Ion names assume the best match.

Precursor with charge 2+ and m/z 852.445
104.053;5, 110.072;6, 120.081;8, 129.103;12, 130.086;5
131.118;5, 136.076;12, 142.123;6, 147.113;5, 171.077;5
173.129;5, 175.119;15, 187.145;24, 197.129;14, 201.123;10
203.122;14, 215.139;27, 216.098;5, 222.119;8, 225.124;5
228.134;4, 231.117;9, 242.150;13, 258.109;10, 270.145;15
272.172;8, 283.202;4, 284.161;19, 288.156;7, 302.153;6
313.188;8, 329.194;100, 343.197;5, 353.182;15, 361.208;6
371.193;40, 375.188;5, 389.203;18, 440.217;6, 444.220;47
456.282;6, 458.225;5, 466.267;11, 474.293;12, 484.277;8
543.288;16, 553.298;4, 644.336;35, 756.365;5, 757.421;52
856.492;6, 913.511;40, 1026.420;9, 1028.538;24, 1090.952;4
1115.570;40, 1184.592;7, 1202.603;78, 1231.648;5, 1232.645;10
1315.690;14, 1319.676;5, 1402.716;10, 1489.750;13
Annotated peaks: y3 = 329.19, y12 = 1202.60, y7 = 757.42, y4 = 444.22, y11 = 1115.57, b4-H2O = 371.19, y9 = 913.51, y6 = 644.34, b2 = 215.14, y10 = 1028.54, a2 = 187.15, b3-H2O = 284.16, b4 = 389.20, y5 = 543.29, y1 = 175.12, SSL-H2O internal = 270.15, y13 = 1315.69, b2-H2O = 197.13, y15 = 1489.75, SL internal = 201.12, y14 = 1402.72, y2 = 272.17, b5-H2O = 484.28, y12-H2O = 1184.59, SSL internal = 288.16, y8 = 856.49, a4 = 361.21, SSLS internal = 375.19, SL-CO internal = 173.13
Call: ITSSLSSDGVLTVN[Deamidated]GPR
Certainty: firm
Mods: deamidation on N14
Intensity explained: 73%
From protein: Alpha-crystallin B chain (CRYAB, P02511)
Measured neutral mass: 1702.875 Da

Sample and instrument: In terms of species, the sample is from Homo sapiens. Sample details: material: kidney tissue; method: LC-MS/MS, Q Exactive HF. Ion dissociation was performed by HCD.